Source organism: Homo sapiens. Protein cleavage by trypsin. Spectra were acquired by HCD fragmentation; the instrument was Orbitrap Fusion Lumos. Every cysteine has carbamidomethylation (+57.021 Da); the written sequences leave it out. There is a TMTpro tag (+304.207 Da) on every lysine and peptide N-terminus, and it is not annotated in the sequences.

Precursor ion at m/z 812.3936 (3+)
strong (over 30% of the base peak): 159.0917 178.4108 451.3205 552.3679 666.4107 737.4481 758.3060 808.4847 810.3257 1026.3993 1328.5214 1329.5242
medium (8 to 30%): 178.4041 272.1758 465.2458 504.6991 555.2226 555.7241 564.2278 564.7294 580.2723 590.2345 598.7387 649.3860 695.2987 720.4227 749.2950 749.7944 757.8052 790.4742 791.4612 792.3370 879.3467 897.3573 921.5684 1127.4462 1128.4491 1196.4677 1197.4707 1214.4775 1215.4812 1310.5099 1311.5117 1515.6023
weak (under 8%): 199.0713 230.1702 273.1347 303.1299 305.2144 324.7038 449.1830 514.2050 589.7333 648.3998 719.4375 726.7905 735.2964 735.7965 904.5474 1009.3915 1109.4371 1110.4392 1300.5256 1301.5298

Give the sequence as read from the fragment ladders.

From precursor m/z 812.3936 and charge 3+, the neutral mass comes to 2434.159 Da.

Reading the y ions from the C-terminus, with water plus a proton (19.018) as the start:
y1 451.3205: +432.3027 = K(+304.21)
y2 552.3679: +101.0474 = T
y3 666.4107: +114.0428 = N
y4 737.4481: +71.0374 = A
y5 808.4847: +71.0366 = A
y6 921.5684: +113.0837 = L/I
End of the y ladder to MH+: 1513.60 = a gap that this step does not resolve

Reading the b ions from the N-terminus, with a proton (1.007) as the start:
b1 465.2458: +464.2385 = C(+57.02) with the terminal +304.21
b2 580.2723: +115.0265 = D
b3 695.2987: +115.0264 = D
b4 810.3257: +115.0270 = D
b5 897.3573: +87.0316 = S
b6 1026.3993: +129.0420 = E
b7 1127.4462: +101.0469 = T
b8 1214.4775: +87.0313 = S
b9 1328.5214: +114.0439 = N

b 1328.5214 plus y 921.5684 differs from the neutral mass plus two protons by 186.08 = W

The matching peptide is CDDDSETSNWIAANTK; 2434.157 Da is its calculated mass. The masses do not tell L from I, so that choice is not read from the ladders.

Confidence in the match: 99%
Peaks accounted for:
  451.3205 y1
  552.3679 y2
  666.4107 y3
  737.4481 y4
  808.4847 y5
  921.5684 y6
  465.2458 b1
  580.2723 b2
  695.2987 b3
  810.3257 b4
  897.3573 b5
  1026.3993 b6
  1127.4462 b7
  1214.4775 b8
  1328.5214 b9
  648.3998 y3-H2O
  649.3860 y3-NH3
  324.7038 y3-H2O++
  719.4375 y4-H2O
  720.4227 y4-NH3
  790.4742 y5-H2O
  791.4612 y5-NH3
  904.5474 y6-NH3
  879.3467 b5-H2O
  1109.4371 b7-H2O
  1196.4677 b8-H2O
  1310.5099 b9-H2O
  1300.5256 a9
  303.1299 internal TSN
  159.0917 imm. W
  305.2144 whole tag
  1110.4392 b7-H2O iso1
  1128.4491 b7 iso1
  1197.4707 b8-H2O iso1
  1215.4812 b8 iso1
  1301.5298 a9 iso1
  1311.5117 b9-H2O iso1
  1329.5242 b9 iso1